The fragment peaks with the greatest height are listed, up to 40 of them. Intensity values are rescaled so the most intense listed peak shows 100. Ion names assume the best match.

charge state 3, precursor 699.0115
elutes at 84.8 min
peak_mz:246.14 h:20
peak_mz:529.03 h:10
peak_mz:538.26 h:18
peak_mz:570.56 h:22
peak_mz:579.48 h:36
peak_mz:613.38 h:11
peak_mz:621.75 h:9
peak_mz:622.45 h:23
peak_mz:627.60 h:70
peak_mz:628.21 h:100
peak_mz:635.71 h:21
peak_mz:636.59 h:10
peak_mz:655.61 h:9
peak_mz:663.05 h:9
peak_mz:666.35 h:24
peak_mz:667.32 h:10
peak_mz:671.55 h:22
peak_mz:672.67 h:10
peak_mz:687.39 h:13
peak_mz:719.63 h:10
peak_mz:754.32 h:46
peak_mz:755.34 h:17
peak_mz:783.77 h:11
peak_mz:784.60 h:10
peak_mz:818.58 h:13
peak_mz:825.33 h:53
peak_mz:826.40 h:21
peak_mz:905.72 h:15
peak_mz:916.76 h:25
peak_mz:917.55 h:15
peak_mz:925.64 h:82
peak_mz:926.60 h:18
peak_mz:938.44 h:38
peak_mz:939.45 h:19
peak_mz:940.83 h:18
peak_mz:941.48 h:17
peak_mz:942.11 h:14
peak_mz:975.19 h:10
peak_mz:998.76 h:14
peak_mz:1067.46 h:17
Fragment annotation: 246.14 (y2) | 538.26 (y4) | 579.48 (b10^2) | 627.60 (y16^3) | 635.71 (b11^2) | 655.61 (y11^2) | 667.32 (y5) | 671.55 (b12^2) | 719.63 (y12^2) | 754.32 (y6) | 755.34 (y6 13C) | 783.77 (y13^2) | 825.33 (y7) | 826.40 (y7 13C) | 905.72 (y15^2) | 925.64 (b16^2) | 938.44 (y8) | 939.45 (y8 13C) | 940.83 (y16^2) | 975.19 (b17^2) | 998.76 (y17^2) | 1067.46 (y9)
Plausible peptides: {"VDANEEKNKELASEYEVK": 0.99}
Molecular formula: C89H143N23O35; Theoretical neutral mass: 2094.0117 Da; Error: +0.5 ppm; Matched intensity: 62%; Backbone bonds with an ion: 14 of 17; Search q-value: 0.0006; Source protein: Protein disulfide-isomerase (KIW84_052612, A0A9D4WP68); Residues: 89-106; Organism: Pisum sativum; Measured neutral mass: 2094.013 Da; Residues whose order the peaks leave open: N4-E5, N8-K9, Y15-E16

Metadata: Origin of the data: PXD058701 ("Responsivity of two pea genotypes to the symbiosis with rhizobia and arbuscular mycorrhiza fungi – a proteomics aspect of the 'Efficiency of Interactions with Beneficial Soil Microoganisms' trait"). The sample was sourced from Lathyrus oleraceus. Enzyme: trypsin. Mass spectrometer: LTQ Orbitrap. Fragmentation method: CID. Fragment tolerance: 0.5 m/z.